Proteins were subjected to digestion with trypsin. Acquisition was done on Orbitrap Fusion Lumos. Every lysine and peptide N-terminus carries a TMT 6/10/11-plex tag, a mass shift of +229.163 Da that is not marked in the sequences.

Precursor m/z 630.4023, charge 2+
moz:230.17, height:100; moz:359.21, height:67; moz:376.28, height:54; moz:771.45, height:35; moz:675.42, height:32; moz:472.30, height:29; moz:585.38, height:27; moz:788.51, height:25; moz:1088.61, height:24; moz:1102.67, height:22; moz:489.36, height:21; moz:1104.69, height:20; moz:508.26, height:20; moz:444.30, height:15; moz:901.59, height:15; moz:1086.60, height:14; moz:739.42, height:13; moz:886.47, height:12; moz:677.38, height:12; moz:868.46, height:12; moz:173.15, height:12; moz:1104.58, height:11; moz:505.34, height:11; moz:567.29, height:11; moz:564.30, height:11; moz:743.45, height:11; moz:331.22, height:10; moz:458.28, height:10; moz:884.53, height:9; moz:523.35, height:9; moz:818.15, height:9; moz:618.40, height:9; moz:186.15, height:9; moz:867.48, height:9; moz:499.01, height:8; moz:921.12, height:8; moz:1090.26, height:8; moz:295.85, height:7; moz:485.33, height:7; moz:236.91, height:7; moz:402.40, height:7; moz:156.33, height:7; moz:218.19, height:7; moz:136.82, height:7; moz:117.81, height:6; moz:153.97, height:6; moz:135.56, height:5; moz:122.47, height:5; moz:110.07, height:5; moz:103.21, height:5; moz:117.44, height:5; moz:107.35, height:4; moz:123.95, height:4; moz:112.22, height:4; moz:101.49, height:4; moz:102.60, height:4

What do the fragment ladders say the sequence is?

Precursor neutral mass is 1258.790 Da (m/z 630.4023, charge state 2+).

For the y series, read from the C-terminus and start from water plus a proton (19.018):
y1 376.28: +357.26 = K(+229.16)
y2 489.36: +113.08 = L/I
y3 618.40: +129.04 = E
y4 675.42: +57.02 = G
y5 788.51: +113.09 = L/I
y6 901.59: +113.08 = L/I
From the last y ion to the intact peptide (MH+): 358.21 = E with the terminal +229.16

b series, read from the N-terminus, beginning at a proton (1.007):
b1 359.21: +358.20 = E with the terminal +229.16
b2 472.30: +113.09 = L/I
b3 585.38: +113.08 = L/I
b? 771.45: +186.07 = perhaps W, or A + D, or E + G (order unknown)
b? 884.53: +113.08 = L/I
What is left from the last b ion to MH+ less water: 357.26 = K(+229.16)

The matched sequence, EILGEIK, has a theoretical mass of 1258.790 Da. Note that the steps do not separate L from I.

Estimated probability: 0.95
Peak labels: intact tag at 230.17, a1 at 331.22, b1 at 359.21, y1 at 376.28, a2 at 444.30, b2 at 472.30, y2 at 489.36, b3 at 585.38, y3 at 618.40, y4 at 675.42, a5 at 743.45, b5 at 771.45, y5 at 788.51, b6 at 884.53, y6 at 901.59